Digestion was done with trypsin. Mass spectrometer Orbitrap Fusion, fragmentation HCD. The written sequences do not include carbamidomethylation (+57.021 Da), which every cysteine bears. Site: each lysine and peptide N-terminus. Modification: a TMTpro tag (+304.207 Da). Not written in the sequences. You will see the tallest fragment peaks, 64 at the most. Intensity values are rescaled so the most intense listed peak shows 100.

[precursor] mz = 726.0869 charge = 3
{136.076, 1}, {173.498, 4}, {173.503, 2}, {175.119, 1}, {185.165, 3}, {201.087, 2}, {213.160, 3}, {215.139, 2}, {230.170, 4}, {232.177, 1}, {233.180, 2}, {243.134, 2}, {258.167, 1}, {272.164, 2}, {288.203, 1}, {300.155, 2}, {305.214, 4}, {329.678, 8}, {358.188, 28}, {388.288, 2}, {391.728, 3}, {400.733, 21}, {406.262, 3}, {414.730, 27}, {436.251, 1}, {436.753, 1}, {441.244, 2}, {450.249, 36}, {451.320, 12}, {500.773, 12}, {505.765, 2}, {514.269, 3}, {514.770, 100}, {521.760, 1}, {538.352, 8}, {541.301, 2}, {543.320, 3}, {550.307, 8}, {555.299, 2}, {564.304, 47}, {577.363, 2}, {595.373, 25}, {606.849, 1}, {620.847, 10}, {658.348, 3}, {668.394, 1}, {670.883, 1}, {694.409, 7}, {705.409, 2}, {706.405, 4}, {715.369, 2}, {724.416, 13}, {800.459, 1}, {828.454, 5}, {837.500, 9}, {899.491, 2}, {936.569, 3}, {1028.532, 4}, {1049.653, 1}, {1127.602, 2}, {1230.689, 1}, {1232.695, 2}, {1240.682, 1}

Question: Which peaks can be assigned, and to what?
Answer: 514.770 -> b7++, 564.304 -> b8++, 450.249 -> b6++, 358.188 -> b4++, 414.730 -> b5++, 595.373 -> y3, 724.416 -> y4, 451.320 -> y1, 620.847 -> b9++, 837.500 -> y5, 538.352 -> y2, 329.678 -> b3++, 828.454 -> b5, 305.214 -> cleaved tag, 706.405 -> y4-H2O, 1028.532 -> b7, 658.348 -> b3, 185.165 -> int(VL-CO), 543.320 -> b2, 213.160 -> int(VL), 406.262 -> b1, 936.569 -> y6, 899.491 -> b6, 715.369 -> b4, 555.299 -> b8-H2O++, 300.155 -> int(AEV), 1127.602 -> b8, 201.087 -> int(AE), 215.139 -> int(LE-CO), 272.164 -> b2++, 577.363 -> y3-H2O, 243.134 -> int(LE), 441.244 -> b6-H2O++, 505.765 -> b7-H2O++, 1049.653 -> y7, 800.459 -> a5, 1240.682 -> b9

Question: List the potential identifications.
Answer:
  THDGLAEVLVLEGSK - 99%

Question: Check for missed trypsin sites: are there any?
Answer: No missed sites.